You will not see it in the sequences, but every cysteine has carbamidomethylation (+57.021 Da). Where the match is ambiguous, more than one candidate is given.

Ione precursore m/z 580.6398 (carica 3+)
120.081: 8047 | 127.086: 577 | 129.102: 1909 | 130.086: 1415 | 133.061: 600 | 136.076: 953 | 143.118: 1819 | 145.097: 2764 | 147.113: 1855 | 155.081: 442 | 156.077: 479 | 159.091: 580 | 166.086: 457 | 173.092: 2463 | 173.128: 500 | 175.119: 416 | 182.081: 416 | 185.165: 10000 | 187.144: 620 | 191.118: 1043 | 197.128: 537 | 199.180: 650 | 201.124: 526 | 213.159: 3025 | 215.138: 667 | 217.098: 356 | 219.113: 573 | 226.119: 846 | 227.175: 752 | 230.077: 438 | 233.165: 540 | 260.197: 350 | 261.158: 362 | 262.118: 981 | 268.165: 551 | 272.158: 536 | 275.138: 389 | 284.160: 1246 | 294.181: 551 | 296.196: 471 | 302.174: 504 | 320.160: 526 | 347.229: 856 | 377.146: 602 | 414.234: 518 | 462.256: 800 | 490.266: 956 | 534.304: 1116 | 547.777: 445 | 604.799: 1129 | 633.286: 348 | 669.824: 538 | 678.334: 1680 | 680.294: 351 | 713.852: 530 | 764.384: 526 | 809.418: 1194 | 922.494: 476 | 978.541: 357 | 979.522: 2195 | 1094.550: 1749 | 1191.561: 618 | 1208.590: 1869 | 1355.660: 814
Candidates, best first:
- VITAFNDGLN[-17.0265]HLDSLK	70%
- something unlisted	30%
Neutral mass: 1738.898 Da
Peak labels:
120.081: 8047 [immonium F] | 127.086: 577 [unknown] | 129.102: 1909 [y1-H2O] | 130.086: 1415 [y1-NH3] | 133.061: 600 [unknown] | 136.076: 953 [unknown] | 143.118: 1819 [unknown] | 145.097: 2764 [internal TA-CO] | 147.113: 1855 [y1] | 155.081: 442 [internal TA-H2O] | 156.077: 479 [unknown] | 159.091: 580 [unknown] | 166.086: 457 [unknown] | 173.092: 2463 [internal TA] | 173.128: 500 [internal SL-CO] | 175.119: 416 [unknown] | 182.081: 416 [unknown] | 185.165: 10000 [a2] | 187.144: 620 [internal IT-CO] | 191.118: 1043 [internal AF-CO] | 197.128: 537 [internal IT-H2O] | 199.180: 650 [unknown] | 201.124: 526 [internal SL] | 213.159: 3025 [b2] | 215.138: 667 [internal IT] | 217.098: 356 [unknown] | 219.113: 573 [internal AF] | 226.119: 846 [unknown] | 227.175: 752 [unknown] | 230.077: 438 [internal ND] | 233.165: 540 [unknown] | 260.197: 350 [y2] | 261.158: 362 [unknown] | 262.118: 981 [internal FN] | 268.165: 551 [unknown] | 272.158: 536 [unknown] | 275.138: 389 [unknown] | 284.160: 1246 [unknown] | 294.181: 551 [unknown] | 296.196: 471 [b3-H2O] | 302.174: 504 [unknown] | 320.160: 526 [internal TAF] | 347.229: 856 [y3] | 377.146: 602 [internal FND] | 414.234: 518 [unknown] | 462.256: 800 [y4] | 490.266: 956 [y9^2+] | 534.304: 1116 [unknown] | 547.777: 445 [y10^2+] | 604.799: 1129 [y11^2+] | 633.286: 348 [unknown] | 669.824: 538 [y12-NH3^2+] | 678.334: 1680 [y12^2+] | 680.294: 351 [unknown] | 713.852: 530 [y13^2+] | 764.384: 526 [y14^2+] | 809.418: 1194 [y7] | 922.494: 476 [y8] | 978.541: 357 [unknown] | 979.522: 2195 [y9] | 1094.550: 1749 [y10] | 1191.561: 618 [y11-NH3] | 1208.590: 1869 [y11] | 1355.660: 814 [y12]

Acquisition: Conditions of this sample: material: lung. Proteolysis was carried out with trypsin. Fragment ions were generated by HCD.